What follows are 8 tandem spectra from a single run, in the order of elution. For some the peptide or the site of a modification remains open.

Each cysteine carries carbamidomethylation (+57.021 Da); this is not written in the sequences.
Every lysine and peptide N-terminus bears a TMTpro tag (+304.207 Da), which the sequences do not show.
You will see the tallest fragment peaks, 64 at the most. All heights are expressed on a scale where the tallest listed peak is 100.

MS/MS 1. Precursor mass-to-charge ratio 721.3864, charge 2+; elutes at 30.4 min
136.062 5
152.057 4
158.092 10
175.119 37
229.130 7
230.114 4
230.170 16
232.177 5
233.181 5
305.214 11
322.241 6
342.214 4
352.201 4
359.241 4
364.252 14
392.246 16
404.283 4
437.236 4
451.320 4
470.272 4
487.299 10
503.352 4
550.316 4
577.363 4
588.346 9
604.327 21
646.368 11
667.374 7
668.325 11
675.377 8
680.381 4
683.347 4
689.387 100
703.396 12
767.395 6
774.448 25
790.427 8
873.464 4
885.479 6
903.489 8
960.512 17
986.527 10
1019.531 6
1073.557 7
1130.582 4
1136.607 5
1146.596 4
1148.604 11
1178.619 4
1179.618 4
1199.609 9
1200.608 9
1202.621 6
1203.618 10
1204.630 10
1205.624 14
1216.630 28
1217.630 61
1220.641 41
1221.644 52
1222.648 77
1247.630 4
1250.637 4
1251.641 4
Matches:
1) SM(ox)EVSTQLAR, 99%
Molecular formula: C53[13C]7H105N15[15N]2O21S
Backbone bonds with an ion: 8 of 9
Species: Mus musculus
Ions assigned: 158.092 is y1-NH3, 175.119 is y1, 229.130 is y2-NH3, 305.214 is cleaved tag, 342.214 is y3-NH3, 359.241 is y3, 364.252 is a1, 392.246 is b1, 470.272 is y4-NH3, 487.299 is y4, 588.346 is y5, 604.327 is b3-CH4SO, 668.325 is b3, 675.377 is y6, 689.387 is precursor-CH4SO(2+), 703.396 is b4-CH4SO, 767.395 is b4, 774.448 is y7, 790.427 is b5-CH4SO, 885.479 is y8-H2O, 903.489 is y8, 986.527 is y9-CH4SO, 1019.531 is b7-CH4SO, 1250.637 is b9-NH3, 1251.641 is b9-NH3 isotope

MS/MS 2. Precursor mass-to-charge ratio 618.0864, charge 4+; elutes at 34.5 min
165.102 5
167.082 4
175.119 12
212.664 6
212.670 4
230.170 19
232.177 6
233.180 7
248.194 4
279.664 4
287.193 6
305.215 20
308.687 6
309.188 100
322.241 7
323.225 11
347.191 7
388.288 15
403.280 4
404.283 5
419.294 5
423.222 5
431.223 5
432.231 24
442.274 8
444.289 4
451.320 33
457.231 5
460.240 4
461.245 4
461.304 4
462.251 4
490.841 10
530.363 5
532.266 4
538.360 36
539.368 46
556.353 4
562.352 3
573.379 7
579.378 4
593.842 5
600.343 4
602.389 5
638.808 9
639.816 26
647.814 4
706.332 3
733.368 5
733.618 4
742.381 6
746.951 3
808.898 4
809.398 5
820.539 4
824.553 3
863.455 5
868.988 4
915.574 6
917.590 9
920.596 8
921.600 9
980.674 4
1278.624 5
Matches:
1) RTSEDTSSGS(ph)PPKK, 70%
2) RTSEDTS(ph)SGSPPKK, 5%
3) RTSEDT(ph)SSGSPPKK, 5%
Positional isomers that this scan does not fully resolve.
Ions assigned (best match): 305.215 is cleaved tag, 451.320 is y1, 490.841 is y3(2+), 532.266 is b7-H2O(2+), 539.368 is y4(2+), 602.389 is y6-H3PO4(2+), 647.814 is b10-H3PO4(2+), 980.674 is y3

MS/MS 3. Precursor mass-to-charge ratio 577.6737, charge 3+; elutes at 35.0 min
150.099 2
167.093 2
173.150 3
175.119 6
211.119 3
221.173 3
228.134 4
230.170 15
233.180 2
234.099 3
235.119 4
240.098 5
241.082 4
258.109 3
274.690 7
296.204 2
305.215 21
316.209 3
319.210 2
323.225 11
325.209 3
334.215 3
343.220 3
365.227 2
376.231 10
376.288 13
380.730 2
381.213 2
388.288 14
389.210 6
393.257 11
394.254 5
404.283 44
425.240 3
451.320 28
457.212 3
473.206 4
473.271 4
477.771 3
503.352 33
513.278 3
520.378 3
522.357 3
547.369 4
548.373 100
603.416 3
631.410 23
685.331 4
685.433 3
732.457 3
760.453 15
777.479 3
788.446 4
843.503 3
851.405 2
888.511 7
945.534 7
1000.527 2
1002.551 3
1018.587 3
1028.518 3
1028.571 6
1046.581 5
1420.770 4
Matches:
1) VVQEQGTHPK, 99%
Molecular formula: C64[13C]14H129N17[15N]4O22
Backbone bonds with an ion: 9 of 9
Species: Mus musculus
Ions assigned: 228.134 is VQ internal, 235.119 is HP internal, 240.098 is QE-H2O internal, 258.109 is QE internal, 274.690 is y2(2+), 305.215 is cleaved tag, 343.220 is y3(2+), 376.288 is a1, 404.283 is b1, 451.320 is y1, 477.771 is y6-NH3(2+), 503.352 is b2, 548.373 is y2, 603.416 is a3, 631.410 is b3, 685.433 is y3, 732.457 is a4, 760.453 is b4, 843.503 is y5, 888.511 is b5, 945.534 is b6, 1018.587 is a7, 1028.571 is b7-H2O, 1046.581 is b7

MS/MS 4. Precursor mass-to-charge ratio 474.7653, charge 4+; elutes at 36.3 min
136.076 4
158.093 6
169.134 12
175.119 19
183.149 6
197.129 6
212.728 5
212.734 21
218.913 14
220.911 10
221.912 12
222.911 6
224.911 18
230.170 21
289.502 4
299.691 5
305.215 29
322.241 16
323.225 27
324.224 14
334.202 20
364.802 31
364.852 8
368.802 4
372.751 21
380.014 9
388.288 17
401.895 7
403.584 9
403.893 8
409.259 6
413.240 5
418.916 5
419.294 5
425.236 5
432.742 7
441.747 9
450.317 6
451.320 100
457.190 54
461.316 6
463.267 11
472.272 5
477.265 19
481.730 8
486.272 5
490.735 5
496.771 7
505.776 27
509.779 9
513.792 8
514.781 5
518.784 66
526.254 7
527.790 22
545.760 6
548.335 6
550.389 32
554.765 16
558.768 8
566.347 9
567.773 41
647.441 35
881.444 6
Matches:
1) RHS(ph)GTGATPPVK, 95%
2) RHSGT(ph)GATPPVK, 5%
Positional isomers that this scan does not fully resolve.
Molecular formula: C67[13C]14H137N20[15N]4O25P
Backbone bonds with an ion: 8 of 11
Species: Mus musculus
Ions assigned (best match): 299.691 is b2(2+), 305.215 is cleaved tag, 324.224 is y3(2+), 334.202 is b3-H3PO4(2+), 372.751 is y4(2+), 413.240 is b5-H3PO4(2+), 441.747 is b6-H3PO4(2+), 451.320 is y1, 461.316 is b1, 477.265 is b7-H3PO4(2+), 481.730 is b6-H2O(2+), 490.735 is b6(2+), 526.254 is b7(2+), 527.790 is b8-H3PO4(2+), 550.389 is y2, 567.773 is b8-H2O(2+), 647.441 is y3

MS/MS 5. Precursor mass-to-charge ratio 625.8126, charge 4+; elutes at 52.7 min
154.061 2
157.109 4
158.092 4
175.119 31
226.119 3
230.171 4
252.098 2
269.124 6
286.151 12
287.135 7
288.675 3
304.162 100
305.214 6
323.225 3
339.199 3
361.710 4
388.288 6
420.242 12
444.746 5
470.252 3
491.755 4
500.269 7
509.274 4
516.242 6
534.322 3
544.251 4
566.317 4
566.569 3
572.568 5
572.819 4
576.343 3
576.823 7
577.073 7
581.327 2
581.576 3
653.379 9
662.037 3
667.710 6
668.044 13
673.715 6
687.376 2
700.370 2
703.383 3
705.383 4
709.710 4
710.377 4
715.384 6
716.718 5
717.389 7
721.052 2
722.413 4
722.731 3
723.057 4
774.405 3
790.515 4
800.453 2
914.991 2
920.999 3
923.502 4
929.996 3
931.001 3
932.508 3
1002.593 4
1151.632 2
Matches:
1) DRES(ph)RS(ph)PFLKPDER, 99%
Molecular formula: C89[13C]14H170N26[15N]4O37P2
Backbone bonds with an ion: 7 of 13
Species: Mus musculus
Ions assigned: 157.109 is y1-H2O, 158.092 is y1-NH3, 175.119 is y1, 286.151 is y2-H2O, 287.135 is y2-NH3, 288.675 is b2(2+), 304.162 is y2, 305.214 is cleaved tag, 420.242 is b1, 516.242 is y4, 576.343 is b2, 653.379 is y8(2+), 687.376 is b3-H2O, 705.383 is b3, 774.405 is b4-H3PO4, 790.515 is PFLK internal, 1002.593 is PFLKPD internal

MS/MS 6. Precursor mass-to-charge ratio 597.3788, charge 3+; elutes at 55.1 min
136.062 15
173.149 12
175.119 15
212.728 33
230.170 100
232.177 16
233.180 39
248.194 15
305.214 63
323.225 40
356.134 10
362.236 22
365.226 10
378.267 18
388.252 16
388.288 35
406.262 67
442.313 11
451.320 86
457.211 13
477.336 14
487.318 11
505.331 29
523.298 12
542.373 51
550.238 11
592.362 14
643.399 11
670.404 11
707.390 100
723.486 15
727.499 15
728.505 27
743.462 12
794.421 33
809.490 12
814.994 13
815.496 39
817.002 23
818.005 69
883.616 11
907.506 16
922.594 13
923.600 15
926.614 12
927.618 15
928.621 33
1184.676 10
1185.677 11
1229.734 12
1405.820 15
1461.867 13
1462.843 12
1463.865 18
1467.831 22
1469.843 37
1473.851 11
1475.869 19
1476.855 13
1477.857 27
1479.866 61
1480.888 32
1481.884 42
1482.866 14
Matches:
1) TVSDSIKK, 99%
Molecular formula: C61[13C]21H143N13[15N]6O23
Backbone bonds with an ion: 7 of 7
Species: Mus musculus
Ions assigned: 305.214 is cleaved tag, 378.267 is a1, 406.262 is b1, 442.313 is y2(2+), 451.320 is y1, 477.336 is a2, 487.318 is b2-H2O, 505.331 is b2, 542.373 is y4(2+), 592.362 is b3, 643.399 is y6(2+), 670.404 is b7(2+), 707.390 is b4, 794.421 is b5, 883.616 is y2, 907.506 is b6

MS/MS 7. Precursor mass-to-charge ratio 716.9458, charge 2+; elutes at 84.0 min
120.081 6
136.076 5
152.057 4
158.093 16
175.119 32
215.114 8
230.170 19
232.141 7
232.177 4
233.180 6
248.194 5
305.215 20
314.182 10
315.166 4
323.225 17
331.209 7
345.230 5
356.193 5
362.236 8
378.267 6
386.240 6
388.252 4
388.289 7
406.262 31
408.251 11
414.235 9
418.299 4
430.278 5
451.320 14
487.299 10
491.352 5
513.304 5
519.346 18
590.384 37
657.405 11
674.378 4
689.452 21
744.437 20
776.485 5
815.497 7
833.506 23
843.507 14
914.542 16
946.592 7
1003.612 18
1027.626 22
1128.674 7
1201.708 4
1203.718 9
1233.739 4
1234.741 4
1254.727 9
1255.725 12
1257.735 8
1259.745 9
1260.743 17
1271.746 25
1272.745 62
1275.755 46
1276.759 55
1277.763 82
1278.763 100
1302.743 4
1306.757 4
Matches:
1) TLAVSGLGVVGR, 99%
Molecular formula: C57[13C]7H114N16[15N]2O18
Backbone bonds with an ion: 11 of 11
Species: Mus musculus
Ions assigned: 158.093 is y1-NH3, 175.119 is y1, 215.114 is y2-NH3, 232.141 is y2, 305.215 is cleaved tag, 314.182 is y3-NH3, 315.166 is AVSG internal, 331.209 is y3, 378.267 is a1, 406.262 is b1, 430.278 is y4, 487.299 is y5, 491.352 is a2, 519.346 is b2, 590.384 is b3, 657.405 is y7, 689.452 is b4, 744.437 is y8, 776.485 is b5, 815.497 is b6-H2O, 833.506 is b6, 843.507 is y9, 914.542 is y10, 946.592 is b7, 1003.612 is b8, 1027.626 is y11

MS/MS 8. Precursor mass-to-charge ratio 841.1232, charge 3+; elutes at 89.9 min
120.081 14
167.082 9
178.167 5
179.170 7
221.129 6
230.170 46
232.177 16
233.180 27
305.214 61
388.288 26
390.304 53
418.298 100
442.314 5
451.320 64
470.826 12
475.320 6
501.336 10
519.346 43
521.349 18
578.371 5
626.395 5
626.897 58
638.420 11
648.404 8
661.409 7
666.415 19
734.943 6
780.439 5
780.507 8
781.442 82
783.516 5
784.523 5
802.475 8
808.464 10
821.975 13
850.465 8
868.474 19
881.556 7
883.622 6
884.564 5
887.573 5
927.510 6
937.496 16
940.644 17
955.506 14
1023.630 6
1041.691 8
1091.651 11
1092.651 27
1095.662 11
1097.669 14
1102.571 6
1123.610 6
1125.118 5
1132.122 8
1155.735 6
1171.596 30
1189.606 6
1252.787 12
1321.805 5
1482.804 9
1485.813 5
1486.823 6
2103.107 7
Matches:
1) LTFDSSFS(ph)PNTGKK, 99%
Molecular formula: C92[13C]21H181N20[15N]6O35P
Backbone bonds with an ion: 13 of 13
Species: Mus musculus
Ions assigned: 120.081 is imm(F), 305.214 is cleaved tag, 390.304 is a1, 418.298 is b1, 442.314 is y2(2+), 451.320 is y1, 470.826 is y3(2+), 501.336 is b2-H2O, 519.346 is b2, 521.349 is y4(2+), 578.371 is y5(2+), 626.897 is y6(2+), 638.420 is a3, 648.404 is b3-H2O, 661.409 is y7-H3PO4(2+), 666.415 is b3, 734.943 is y8-H3PO4(2+), 781.442 is b4, 802.475 is PNTGK internal, 808.464 is precursor-H3PO4(3+), 821.975 is y10-H3PO4(2+), 850.465 is b5-H2O, 868.474 is b5, 883.622 is y2, 927.510 is a6, 937.496 is b6-H2O, 940.644 is y3, 955.506 is b6, 1041.691 is y4, 1102.571 is b7, 1155.735 is y5, 1171.596 is b8-H3PO4, 1252.787 is y6, 1321.805 is y7-H3PO4

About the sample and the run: The biological material was derived from Mus musculus. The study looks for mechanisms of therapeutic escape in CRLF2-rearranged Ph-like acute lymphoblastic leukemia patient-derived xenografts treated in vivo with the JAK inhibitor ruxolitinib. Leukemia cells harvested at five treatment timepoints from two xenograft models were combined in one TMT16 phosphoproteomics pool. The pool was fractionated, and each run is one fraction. Cells were lysed, digested, desalted and labelled with TMT16, then pooled. The pool was separated by high-pH HPLC into 40 fractions concatenated to 20. Phosphopeptides were enriched with TiO2 and analysed on a Q Exactive HF. The enzyme used for digestion was trypsin. Data were collected with HCD fragmentation on Q Exactive HF.